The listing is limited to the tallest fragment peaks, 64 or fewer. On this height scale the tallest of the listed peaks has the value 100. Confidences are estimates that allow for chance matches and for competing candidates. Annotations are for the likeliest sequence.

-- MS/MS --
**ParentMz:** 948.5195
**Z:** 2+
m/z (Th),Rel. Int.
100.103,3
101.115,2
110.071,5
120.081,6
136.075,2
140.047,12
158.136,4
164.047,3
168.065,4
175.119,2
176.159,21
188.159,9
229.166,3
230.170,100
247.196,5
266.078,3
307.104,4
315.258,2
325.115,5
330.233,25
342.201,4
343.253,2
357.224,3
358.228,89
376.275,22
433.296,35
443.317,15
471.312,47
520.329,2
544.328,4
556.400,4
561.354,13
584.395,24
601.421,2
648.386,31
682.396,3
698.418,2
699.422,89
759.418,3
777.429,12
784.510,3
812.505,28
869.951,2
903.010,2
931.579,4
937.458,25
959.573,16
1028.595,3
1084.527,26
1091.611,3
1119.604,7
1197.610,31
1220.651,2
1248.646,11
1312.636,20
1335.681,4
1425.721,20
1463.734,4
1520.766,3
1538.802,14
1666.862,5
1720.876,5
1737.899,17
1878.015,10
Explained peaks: F immonium = 120.081; intact tag = 230.170; a1 = 330.233; internal ILD = 342.201; b1 = 358.228; y1 = 376.275; y2 = 433.296; a2 = 443.317; b2 = 471.312; y3-17 = 544.328; a3 = 556.400; y3 = 561.354; b3 = 584.395; y4 = 648.386; b4-17 = 682.396; b4 = 699.422; y5-18 = 759.418; y5 = 777.429; a5 = 784.510; b5 = 812.505; a6 = 931.579; y6 = 937.458; b6 = 959.573; y7 = 1084.527; a7 = 1091.611; b7 = 1119.604; y8 = 1197.610; a8 = 1220.651; b8 = 1248.646; y9 = 1312.636; b9 = 1335.681; y10 = 1425.721; b10 = 1463.734; b11 = 1520.766; y11 = 1538.802
Suggested sequence: [+229.1629]-QILDLFC[+57.0215]ESQGK[+229.1629]
Confidence: 0.99
Lower-ranked matches: none found
Theoretical neutral mass: 1895.0228 Da | Precursor mass error: +0.9 ppm | From protein: C2 domain-containing protein (NEMVEDRAFT_v1g170650, A7SHC3) | Position in protein: 71-82 | Organism: Nematostella vectensis

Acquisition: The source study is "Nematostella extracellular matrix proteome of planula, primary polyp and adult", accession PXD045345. The sample is from Nematostella vectensis. Sample details: material: decellularized mesoglea (extracellular matrix). The protein sample was treated with trypsin for digestion. The mass spectrometer used for acquisition was Q Exactive.